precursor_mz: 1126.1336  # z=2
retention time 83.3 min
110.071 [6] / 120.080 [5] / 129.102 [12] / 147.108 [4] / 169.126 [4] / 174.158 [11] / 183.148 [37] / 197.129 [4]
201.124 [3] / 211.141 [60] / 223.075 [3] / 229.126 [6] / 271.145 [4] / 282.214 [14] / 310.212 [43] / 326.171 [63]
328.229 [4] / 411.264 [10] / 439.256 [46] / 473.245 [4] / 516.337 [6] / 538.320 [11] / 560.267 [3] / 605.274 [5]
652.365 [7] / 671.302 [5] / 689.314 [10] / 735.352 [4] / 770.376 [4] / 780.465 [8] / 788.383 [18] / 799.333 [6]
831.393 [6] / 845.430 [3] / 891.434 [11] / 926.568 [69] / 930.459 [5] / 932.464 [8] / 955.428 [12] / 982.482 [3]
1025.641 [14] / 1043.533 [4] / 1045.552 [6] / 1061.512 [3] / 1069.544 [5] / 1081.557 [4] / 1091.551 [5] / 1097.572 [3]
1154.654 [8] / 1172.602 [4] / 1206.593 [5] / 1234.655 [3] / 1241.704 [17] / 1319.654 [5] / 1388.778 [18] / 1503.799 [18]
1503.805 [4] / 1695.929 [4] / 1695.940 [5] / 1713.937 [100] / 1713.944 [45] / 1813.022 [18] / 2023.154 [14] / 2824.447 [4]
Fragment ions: [(926.568, "y8"), (326.171, "b3"), (439.256, "b4"), (1713.944, "y15"), (310.212, "int VPI"), (1388.778, "y12"), (1813.022, "y16"), (1241.704, "y11"), (1025.641, "y9"), (2023.154, "y18"), (129.102, "y1-H2O"), (538.320, "b5"), (689.314, "int PIDFSE"), (411.264, "a4"), (652.365, "int PALEQL"), (120.080, "imm(F)"), (1503.805, "y13"), (1695.929, "y15-H2O"), (201.124, "a2")]
Rank 1: [+42.0106]-SVPIVPIDFSEVPALEQLKK, probability 99%
Monoisotopic mass: 2250.2511 Da; Precursor mass error: +0.7 ppm; Matched intensity: 48%; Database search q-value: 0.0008; Measured neutral mass: 2250.253 Da

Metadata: The proteins had been digested by trypsin.